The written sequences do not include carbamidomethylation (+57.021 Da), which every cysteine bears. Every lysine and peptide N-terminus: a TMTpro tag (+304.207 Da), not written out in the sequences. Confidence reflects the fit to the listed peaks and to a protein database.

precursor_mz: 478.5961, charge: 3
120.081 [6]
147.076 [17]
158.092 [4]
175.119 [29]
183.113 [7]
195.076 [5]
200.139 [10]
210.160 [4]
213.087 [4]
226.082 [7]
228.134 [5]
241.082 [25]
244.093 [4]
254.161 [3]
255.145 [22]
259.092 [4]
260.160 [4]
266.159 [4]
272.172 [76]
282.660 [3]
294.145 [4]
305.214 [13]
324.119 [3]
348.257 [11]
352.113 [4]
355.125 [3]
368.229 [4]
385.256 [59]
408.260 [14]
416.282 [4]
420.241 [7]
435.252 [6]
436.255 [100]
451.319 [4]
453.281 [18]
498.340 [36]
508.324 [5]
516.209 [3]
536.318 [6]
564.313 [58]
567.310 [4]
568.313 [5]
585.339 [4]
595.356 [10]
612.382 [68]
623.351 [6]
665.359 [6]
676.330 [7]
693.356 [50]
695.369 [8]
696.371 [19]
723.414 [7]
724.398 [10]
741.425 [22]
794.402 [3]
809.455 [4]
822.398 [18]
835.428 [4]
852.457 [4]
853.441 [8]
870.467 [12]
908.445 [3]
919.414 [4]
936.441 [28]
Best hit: MQEENIIPR
Estimated confidence: secure
Modifications: only the fixed ones | Precursor mass error: -0.3 ppm | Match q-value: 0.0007 | Protein match: Leucine-rich PPR motif-containing protein, mitochondrial (Lrpprc, Q6PB66) | Protein positions: 980-988 | Species: Mus musculus | Precursor neutral mass: 1432.766 Da
Ion assignments:
158.092 y1-NH3
175.119 y1
200.139 internal-NI-CO
226.082 internal-EN-H2O
228.134 internal-NI
241.082 internal-EE-H2O
244.093 internal-EN
254.161 y2-H2O
255.145 y2-NH3
259.092 internal-EE
272.172 y2
305.214 cleaved tag
368.229 y3-NH3
385.256 y3
408.260 a1
436.255 b1
498.340 y4
536.318 a2
564.313 b2
595.356 y5-NH3
612.382 y5
665.359 a3
676.330 b3-NH3
693.356 b3
723.414 y6-H2O
724.398 y6-NH3
741.425 y6
794.402 a4
822.398 b4
852.457 y7-H2O
853.441 y7-NH3
870.467 y7
908.445 a5
919.414 b5-NH3
936.441 b5

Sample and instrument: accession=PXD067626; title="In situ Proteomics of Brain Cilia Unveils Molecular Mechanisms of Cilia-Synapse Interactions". The analysed material came from Mus musculus. Digestion of the proteins employed trypsin. Fragmentation: HCD.